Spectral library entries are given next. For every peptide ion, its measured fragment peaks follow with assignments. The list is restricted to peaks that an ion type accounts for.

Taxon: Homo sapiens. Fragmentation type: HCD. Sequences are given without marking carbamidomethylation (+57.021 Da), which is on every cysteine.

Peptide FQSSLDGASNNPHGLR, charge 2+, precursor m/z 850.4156
[110.07] 29 [imm. H]
[120.08] 1000 [imm. F]
[129.07] 36 [internal GA]
[158.09] 50 [y(1)-NH3]
[175.12] 236 [y(1)]
[235.12] 57 [internal PH]
[244.09] 50 [internal DGA]
[259.11] 89 [b(2)-NH3]
[276.14] 363 [b(2)]
[288.21] 48 [y(2)]
[345.23] 270 [y(3)]
[363.17] 71 [b(3)]
[482.29] 63 [y(4)]
[579.34] 697 [y(5)]
[693.38] 82 [y(6)]
[807.43] 116 [y(7)]
[894.45] 460 [y(8)]
[965.49] 94 [y(9)]
[1022.52] 771 [y(10)]
[1137.54] 392 [y(11)]
[1250.63] 90 [y(12)]
[1424.69] 246 [y(14)]
ID confidence: 99%

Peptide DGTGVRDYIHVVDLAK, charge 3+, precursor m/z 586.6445
[110.07] 212 [imm. H]
[129.10] 285 [y(1)-H2O]
[130.09] 151 [y(1)-NH3]
[136.08] 457 [imm. Y]
[147.11] 293 [y(1)]
[201.13] 1000 [y(2)-NH3]
[218.15] 158 [y(2)]
[229.12] 340 [internal DL]
[237.14] 74 [internal HV]
[251.10] 442 [internal DY-CO]
[251.15] 145 [internal IH]
[279.10] 478 [internal DY]
[331.24] 246 [y(3)]
[391.24] 653 [y(7)++]
[446.27] 100 [y(4)]
[447.78] 329 [y(8)++]
[451.23] 115 [internal HVVD]
[529.24] 275 [internal DYIH]
[529.31] 97 [y(9)++]
[545.33] 278 [y(5)]
[577.82] 62 [y(10)-H2O++]
[578.32] 68 [y(10)-NH3++]
[644.40] 491 [y(6)]
[781.46] 757 [y(7)]
[894.55] 142 [y(8)]
ID confidence: 90%

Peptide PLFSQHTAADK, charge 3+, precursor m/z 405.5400
[110.07] 185 [imm. H]
[120.08] 268 [imm. F]
[129.10] 186 [y(1)-H2O]
[130.09] 206 [y(1)-NH3]
[145.10] 17 [internal TA-CO]
[147.11] 231 [y(1)]
[173.09] 27 [internal TA]
[183.15] 1000 [a(2)]
[207.11] 71 [internal FS-CO]
[211.14] 365 [b(2)]
[216.10] 41 [internal SQ]
[217.10] 17 [internal FS-H2O]
[221.10] 18 [internal HT-H2O]
[233.16] 180 [internal LF-CO]
[235.11] 46 [internal FS]
[239.11] 25 [internal HT]
[244.13] 35 [y(2)-H2O]
[261.16] 67 [internal LF]
[262.14] 151 [y(2)]
[315.17] 17 [y(3)-H2O]
[333.18] 108 [y(3)]
[358.21] 59 [b(3)]
[359.16] 31 [internal TAAD]
[377.18] 27 [y(7)-NH3++]
[420.21] 26 [y(8)-H2O++]
[429.21] 52 [y(8)++]
[445.25] 20 [b(4)]
[493.74] 60 [y(9)-H2O++]
[500.23] 38 [internal FSQH]
[502.74] 122 [y(9)++]
[505.26] 277 [y(5)]
[550.28] 24 [y(10)-H2O++]
[559.29] 30 [y(10)++]
[573.30] 37 [b(5)]
[624.31] 80 [y(6)-H2O]
[642.32] 189 [y(6)]
[753.36] 31 [y(7)-NH3]
[770.38] 36 [y(7)]
[839.41] 42 [y(8)-H2O]
[857.41] 110 [y(8)]
ID confidence: 90%